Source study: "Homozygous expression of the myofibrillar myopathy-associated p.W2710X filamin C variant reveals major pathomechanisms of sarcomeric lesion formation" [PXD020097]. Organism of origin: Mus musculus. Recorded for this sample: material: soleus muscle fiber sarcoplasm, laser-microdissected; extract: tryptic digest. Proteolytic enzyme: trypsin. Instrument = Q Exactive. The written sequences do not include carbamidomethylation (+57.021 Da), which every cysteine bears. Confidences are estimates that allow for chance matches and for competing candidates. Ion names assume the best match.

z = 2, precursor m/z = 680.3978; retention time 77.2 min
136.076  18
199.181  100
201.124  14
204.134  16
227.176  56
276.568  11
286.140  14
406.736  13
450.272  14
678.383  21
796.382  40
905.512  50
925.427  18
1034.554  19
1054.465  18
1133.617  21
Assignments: none made
Proposed peptide: unidentified
Neutral mass: 1358.781 Da